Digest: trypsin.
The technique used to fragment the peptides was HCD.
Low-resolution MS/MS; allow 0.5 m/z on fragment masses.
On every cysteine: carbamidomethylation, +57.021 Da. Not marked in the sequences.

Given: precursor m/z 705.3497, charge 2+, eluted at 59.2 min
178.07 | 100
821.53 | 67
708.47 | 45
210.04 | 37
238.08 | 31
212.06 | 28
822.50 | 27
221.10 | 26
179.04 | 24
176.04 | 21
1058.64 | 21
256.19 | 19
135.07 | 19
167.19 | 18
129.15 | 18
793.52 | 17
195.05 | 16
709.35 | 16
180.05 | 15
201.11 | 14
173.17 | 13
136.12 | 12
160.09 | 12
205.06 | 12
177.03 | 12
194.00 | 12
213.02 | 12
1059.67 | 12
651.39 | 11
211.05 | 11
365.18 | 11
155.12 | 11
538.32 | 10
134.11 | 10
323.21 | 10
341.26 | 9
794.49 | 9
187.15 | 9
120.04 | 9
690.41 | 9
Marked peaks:
  134.11 y_1 +D
  221.10 y_2 +S
  365.18 b_4
  708.47 b_7 +LDD
  821.53 b_8 +L
  690.41 b_7-H2O
  1058.64 b_11-H2O
  793.52 a_8
  210.04 b_3-H2O or y_4-NH3^2
  709.35 b_7 iso1
  822.50 b_8 iso1
  1059.67 b_11-H2O iso1
Interpretation: AVGHLDDLPGTLSD (very likely)
Calculated mass: 1408.6834 Da | Error: +1.0 ppm | Cleavages seen: 5 of 13 | Measured neutral mass: 1408.685 Da | Peptide ends: one end was not made by the enzyme | Order not shown by the fragments: A1-H4, L5-D7, P9-L12